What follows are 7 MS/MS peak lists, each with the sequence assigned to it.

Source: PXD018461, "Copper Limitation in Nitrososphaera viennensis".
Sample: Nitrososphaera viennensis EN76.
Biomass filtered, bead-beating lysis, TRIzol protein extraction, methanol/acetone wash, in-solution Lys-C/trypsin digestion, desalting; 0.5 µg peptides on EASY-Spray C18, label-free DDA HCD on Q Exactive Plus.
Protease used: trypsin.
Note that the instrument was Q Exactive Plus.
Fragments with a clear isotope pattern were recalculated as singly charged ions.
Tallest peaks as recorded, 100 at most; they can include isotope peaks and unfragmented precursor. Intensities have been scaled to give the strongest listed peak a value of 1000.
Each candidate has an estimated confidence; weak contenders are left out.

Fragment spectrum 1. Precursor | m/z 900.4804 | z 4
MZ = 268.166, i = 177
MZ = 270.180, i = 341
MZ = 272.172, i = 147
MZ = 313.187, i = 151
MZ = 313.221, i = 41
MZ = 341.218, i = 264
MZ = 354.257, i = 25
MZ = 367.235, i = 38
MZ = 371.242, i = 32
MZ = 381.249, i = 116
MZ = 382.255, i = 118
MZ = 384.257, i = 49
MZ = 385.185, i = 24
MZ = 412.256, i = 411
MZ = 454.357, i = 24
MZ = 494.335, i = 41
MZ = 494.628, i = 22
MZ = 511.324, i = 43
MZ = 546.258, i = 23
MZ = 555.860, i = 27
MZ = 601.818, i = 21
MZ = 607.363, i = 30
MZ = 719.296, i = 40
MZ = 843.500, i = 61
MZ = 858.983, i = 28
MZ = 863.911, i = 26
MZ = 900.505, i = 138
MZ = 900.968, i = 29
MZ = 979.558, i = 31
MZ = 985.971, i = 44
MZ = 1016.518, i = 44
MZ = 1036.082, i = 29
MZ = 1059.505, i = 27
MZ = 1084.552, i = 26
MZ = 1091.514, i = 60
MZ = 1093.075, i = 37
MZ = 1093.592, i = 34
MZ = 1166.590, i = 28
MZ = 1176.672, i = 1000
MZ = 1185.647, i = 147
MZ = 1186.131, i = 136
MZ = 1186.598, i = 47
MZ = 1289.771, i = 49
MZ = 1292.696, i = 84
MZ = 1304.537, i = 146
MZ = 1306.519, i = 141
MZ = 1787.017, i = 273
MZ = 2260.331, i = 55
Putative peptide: AVVAAVDADGFNVGQNNGIAANQIIPHVHVHVVPR
Assignment confidence: good
Peak labels: 1176.672 = y10, 412.256 = b5, 270.180 = b3, 1787.017 = y16, 341.218 = b4, 313.187 = int. GIAA, 272.172 = y2, 1185.647 = y22(2+), 843.500 = y7, 1289.771 = y11, 384.257 = a5, 1016.518 = b11, 511.324 = b6, 313.221 = a4, 371.242 = y3, 607.363 = y5, 1036.082 = y19(2+), 385.185 = int. AANQ

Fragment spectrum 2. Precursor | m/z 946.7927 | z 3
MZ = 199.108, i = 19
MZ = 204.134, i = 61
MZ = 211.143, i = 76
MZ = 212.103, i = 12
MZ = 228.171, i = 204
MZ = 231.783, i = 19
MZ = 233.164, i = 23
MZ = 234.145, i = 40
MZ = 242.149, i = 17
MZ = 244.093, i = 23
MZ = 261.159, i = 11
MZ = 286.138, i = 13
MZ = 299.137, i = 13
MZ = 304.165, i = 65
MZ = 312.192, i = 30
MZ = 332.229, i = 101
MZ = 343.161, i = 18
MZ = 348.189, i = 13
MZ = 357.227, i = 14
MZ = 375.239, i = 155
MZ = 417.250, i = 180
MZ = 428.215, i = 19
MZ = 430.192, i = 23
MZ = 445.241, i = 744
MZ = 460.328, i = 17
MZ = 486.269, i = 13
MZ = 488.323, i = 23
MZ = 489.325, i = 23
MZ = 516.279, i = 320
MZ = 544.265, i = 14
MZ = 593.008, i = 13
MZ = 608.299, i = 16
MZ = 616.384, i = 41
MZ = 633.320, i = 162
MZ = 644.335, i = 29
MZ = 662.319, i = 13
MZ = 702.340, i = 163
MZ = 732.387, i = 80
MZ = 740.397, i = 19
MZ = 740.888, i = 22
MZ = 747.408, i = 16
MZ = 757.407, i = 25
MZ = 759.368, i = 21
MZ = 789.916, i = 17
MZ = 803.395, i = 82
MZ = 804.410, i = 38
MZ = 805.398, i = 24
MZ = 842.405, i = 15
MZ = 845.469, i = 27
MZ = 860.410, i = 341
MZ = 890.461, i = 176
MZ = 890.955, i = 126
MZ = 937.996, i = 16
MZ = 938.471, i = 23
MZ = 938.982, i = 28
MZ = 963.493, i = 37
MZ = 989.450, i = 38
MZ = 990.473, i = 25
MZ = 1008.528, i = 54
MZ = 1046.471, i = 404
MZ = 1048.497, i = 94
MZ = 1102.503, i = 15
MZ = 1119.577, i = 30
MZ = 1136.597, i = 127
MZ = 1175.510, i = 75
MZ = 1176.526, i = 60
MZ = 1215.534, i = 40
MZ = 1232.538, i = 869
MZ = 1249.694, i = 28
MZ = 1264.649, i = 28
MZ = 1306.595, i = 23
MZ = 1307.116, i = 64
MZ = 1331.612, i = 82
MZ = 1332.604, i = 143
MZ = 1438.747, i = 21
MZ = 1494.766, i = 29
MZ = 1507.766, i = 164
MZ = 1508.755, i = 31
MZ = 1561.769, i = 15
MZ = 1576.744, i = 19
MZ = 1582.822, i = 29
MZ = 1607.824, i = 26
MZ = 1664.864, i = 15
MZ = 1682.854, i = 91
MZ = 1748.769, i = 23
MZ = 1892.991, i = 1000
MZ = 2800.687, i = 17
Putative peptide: VKFIQMTDKGDMLVGEGEGTGEAPNSK
Assignment confidence: firm
Peak labels: 1232.538 = y13, 445.241 = y4, 1046.471 = y11, 860.410 = y9, 516.279 = y5, 228.171 = b2, 1507.766 = b13, 702.340 = y7, 375.239 = b3, 1331.612 = y14, 803.395 = y8, 211.143 = b2-NH3, 1175.510 = y12, 616.384 = b5, 234.145 = y2, 1215.534 = y13-NH3, 989.450 = y10, 963.493 = b8, 233.164 = int. FI-CO, 488.323 = b4, 244.093 = int. GEG, 428.215 = y4-NH3, 343.161 = y7-NH3(2+), 460.328 = a4, 242.149 = int. IQ, 747.408 = b6, 842.405 = y9-H2O, 357.227 = b3-H2O, 348.189 = y3, 286.138 = int. VGE, 299.137 = int. PNS, 212.103 = int. PN, 261.159 = int. FI

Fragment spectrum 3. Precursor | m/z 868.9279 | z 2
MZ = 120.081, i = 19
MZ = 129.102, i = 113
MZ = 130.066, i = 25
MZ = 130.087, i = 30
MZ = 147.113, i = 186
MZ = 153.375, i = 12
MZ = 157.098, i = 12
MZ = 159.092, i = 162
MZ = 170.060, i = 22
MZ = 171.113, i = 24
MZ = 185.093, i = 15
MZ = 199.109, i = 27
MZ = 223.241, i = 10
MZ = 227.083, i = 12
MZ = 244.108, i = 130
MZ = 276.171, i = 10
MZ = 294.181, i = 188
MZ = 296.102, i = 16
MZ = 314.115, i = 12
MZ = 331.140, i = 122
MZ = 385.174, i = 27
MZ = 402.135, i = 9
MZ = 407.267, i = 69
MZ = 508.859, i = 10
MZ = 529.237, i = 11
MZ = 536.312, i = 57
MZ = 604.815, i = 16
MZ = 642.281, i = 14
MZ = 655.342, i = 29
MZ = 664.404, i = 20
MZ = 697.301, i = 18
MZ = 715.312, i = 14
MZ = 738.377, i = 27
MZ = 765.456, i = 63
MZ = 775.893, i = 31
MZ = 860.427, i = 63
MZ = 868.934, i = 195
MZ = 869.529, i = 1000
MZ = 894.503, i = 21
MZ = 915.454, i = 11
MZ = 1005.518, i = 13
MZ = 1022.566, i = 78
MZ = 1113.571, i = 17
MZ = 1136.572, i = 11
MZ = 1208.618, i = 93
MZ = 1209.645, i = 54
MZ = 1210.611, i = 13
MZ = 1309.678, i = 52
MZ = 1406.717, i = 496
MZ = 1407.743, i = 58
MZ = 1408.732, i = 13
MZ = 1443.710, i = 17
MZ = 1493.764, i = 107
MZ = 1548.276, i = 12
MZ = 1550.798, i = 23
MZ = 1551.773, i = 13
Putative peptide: WGSPTGEQETKELFK
Assignment confidence: firm
Peak labels: 1406.717 = y12, 868.934 = precursor(2+), 294.181 = y2, 147.113 = y1, 159.092 = Imm-W, 244.108 = b2, 331.140 = b3, 129.102 = y1-H2O, 1493.764 = y13, 1208.618 = y10, 1022.566 = y8, 407.267 = y3, 765.456 = y6, 860.427 = precursor-NH3(2+), 536.312 = y4, 1309.678 = y11, 775.893 = y14(2+), 130.087 = y1-NH3, 655.342 = y11(2+), 385.174 = int. PTGE, 738.377 = y13-H2O(2+), 199.109 = int. PT, 171.113 = int. PT-CO, 1550.798 = y14, 894.503 = y7, 664.404 = y5, 120.081 = Imm-F, 697.301 = b7-H2O, 1443.710 = b13, 604.815 = y10(2+), 185.093 = int. SP, 715.312 = b7, 642.281 = int. PTGEQE, 1005.518 = y8-NH3, 157.098 = int. SP-CO, 529.237 = b5, 276.171 = y2-H2O

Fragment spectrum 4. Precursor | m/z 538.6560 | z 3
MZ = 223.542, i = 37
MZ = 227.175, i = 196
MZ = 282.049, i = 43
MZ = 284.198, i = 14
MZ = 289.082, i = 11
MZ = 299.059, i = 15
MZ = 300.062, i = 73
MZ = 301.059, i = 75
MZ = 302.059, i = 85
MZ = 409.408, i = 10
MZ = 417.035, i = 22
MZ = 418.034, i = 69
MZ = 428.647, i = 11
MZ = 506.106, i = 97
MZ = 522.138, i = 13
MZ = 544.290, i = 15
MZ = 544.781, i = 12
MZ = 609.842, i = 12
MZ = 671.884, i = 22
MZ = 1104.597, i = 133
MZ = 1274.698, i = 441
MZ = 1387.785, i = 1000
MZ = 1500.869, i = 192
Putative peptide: ILIGLPWLTRFER
Assignment confidence: good
Peak labels: 1387.785 = y11, 1274.698 = y10, 227.175 = b2, 1500.869 = y12, 1104.597 = y8, 544.290 = y8-NH3(2+), 284.198 = int. LIG

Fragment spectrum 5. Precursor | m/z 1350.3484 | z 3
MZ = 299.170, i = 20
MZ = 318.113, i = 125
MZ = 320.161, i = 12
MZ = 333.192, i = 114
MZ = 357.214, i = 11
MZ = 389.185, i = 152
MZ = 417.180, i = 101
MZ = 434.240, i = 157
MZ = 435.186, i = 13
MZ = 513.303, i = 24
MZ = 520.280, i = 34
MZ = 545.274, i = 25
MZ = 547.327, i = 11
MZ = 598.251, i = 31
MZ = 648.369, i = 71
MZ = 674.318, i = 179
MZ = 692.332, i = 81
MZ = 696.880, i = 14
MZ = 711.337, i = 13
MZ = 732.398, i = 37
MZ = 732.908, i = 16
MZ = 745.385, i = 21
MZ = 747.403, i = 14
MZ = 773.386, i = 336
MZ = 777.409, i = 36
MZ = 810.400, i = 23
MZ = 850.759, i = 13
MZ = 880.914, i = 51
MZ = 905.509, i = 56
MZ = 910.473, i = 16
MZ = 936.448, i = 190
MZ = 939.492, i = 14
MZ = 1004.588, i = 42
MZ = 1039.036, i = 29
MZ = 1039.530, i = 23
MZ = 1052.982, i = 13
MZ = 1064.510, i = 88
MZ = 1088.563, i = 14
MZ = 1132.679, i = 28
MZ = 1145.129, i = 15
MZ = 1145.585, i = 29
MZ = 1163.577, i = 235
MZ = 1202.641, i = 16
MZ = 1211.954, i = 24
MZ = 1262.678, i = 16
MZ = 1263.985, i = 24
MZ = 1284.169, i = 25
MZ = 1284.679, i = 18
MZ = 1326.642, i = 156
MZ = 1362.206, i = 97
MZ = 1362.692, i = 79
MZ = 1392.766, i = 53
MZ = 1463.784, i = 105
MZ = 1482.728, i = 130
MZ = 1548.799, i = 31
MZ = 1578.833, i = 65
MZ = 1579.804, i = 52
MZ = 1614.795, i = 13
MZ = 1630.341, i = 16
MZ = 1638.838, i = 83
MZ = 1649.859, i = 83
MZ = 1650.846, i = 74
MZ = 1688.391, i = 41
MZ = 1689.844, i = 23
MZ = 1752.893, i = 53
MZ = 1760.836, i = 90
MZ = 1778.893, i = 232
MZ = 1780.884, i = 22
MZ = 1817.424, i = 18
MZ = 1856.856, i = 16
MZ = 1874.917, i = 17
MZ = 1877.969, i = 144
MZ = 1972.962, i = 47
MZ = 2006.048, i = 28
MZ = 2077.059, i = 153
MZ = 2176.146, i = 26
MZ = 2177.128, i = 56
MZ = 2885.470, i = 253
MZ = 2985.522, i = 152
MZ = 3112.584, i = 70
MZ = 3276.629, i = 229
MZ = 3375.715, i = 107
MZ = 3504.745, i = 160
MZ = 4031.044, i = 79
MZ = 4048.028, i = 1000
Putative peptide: MEGVKEVYQVYGVYDIVAQVEADAMEKVKETITWK
Assignment confidence: firm
Peak labels: 773.386 = b7, 1163.577 = b10, 1778.893 = y15, 3276.629 = y28, 936.448 = b8, 674.318 = b6, 3504.745 = y30, 434.240 = y3, 1326.642 = b11, 2077.059 = y18, 2985.522 = y26, 389.185 = a4, 1877.969 = y16, 1482.728 = b13, 318.113 = b3, 333.192 = y2, 3375.715 = y29, 1463.784 = y12, 417.180 = b4, 1362.206 = y24(2+), 1760.836 = b15, 1064.510 = b9, 1649.859 = y14, 1638.838 = y28(2+), 692.332 = b12(2+), 648.369 = y5, 1578.833 = y13, 905.509 = y7, 1752.893 = y30(2+), 1392.766 = y11, 880.914 = b15(2+), 1972.962 = b17, 1004.588 = y8, 1688.391 = y29(2+), 732.398 = y12(2+), 777.409 = y6, 520.280 = int. KEVY, 1548.799 = y27-NH3(2+), 1145.585 = b10-H2O, 1039.036 = y18(2+), 2006.048 = y17, 1132.679 = y9, 2176.146 = y19, 1284.169 = y22(2+), 545.274 = b5, 1039.530 = y18(2+) 13C, 299.170 = int. VAQ, 1284.679 = y22(2+) 13C, 1856.856 = b16-NH3, 1630.341 = y28-NH3(2+), 1202.641 = y21(2+), 1145.129 = y20(2+), 696.880 = y11(2+), 1088.563 = y19(2+), 939.492 = y16(2+), 435.186 = int. GVYD, 320.161 = int. VYG, 357.214 = int. VKE, 547.327 = y4

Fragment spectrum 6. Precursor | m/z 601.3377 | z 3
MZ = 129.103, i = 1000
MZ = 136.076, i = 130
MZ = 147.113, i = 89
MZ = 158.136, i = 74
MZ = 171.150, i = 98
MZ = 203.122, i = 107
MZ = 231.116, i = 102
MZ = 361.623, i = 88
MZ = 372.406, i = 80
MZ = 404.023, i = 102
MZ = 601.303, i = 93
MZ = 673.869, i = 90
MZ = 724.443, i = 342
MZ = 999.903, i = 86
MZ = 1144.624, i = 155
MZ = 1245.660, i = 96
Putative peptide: KMVVVTQEYPRPVQK
Assignment confidence: good
Peak labels: 129.103 = y1-H2O, 724.443 = y6, 1144.624 = y9, 136.076 = Imm-Y, 1245.660 = y10, 147.113 = y1

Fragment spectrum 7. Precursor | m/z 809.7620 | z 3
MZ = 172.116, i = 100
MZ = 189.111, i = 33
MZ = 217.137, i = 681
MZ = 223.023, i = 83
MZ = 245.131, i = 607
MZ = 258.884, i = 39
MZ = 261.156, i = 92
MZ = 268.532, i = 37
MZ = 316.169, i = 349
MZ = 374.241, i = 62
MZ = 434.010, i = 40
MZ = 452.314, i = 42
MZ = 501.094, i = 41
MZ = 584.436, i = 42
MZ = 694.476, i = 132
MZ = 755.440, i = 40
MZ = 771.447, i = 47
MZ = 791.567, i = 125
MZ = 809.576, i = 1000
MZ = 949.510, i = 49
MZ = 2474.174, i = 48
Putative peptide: MLAVDPFADENNLILHFLINK
Assignment confidence: good
Peak labels: 217.137 = a2, 245.131 = b2, 316.169 = b3, 261.156 = y2, 374.241 = y3, 949.510 = y16(2+), 771.447 = y6